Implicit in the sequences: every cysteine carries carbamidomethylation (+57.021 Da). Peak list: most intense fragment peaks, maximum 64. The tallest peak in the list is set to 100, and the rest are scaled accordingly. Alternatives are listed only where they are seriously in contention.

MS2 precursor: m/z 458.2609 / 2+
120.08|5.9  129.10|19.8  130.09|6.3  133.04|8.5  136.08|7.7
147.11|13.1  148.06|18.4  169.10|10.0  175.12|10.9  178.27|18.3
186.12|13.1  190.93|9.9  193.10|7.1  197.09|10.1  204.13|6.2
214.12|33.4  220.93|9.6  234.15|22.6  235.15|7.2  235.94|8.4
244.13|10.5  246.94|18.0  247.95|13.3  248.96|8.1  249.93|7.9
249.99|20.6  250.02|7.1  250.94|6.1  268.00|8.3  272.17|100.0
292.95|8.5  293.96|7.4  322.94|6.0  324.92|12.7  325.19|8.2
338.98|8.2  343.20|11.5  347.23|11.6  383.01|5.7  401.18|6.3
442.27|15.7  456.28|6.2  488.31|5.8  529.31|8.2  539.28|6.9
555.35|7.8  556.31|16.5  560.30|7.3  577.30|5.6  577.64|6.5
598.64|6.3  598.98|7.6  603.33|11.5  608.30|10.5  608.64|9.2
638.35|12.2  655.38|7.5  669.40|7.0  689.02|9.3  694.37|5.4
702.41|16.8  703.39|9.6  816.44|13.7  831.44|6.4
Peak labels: 214.12: b2+, 148.06: y1+, 702.41: y6+, 556.31: b5+, 442.27: VDKV internal, 816.44: y7+, 186.12: a2+, 638.35: b6-NH3+, 343.20: y6-NH3++, 603.33: y5+, 197.09: b2-NH3+, 655.38: b6+, 539.28: b5-NH3+, 488.31: y4+
Proposed peptides: {"VNVDKVLE": "99%"}
Modified residues: none; Chemical formula: C40H70N10O14; Mass error: -0.1 ppm; Backbone bonds with an ion: 7 of 7; Neutral mass: 914.507 Da; Specificity: one end was not made by the enzyme; Order not shown by the fragments: none

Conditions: Sampled organism(s): Mus musculus. Experimental condition: material: brain; time: adult; extract: 80S ribosome (monosome) proteins. Proteins were cut into peptides with trypsin. The spectra come from Orbitrap Fusion Lumos, and fragmentation was by HCD.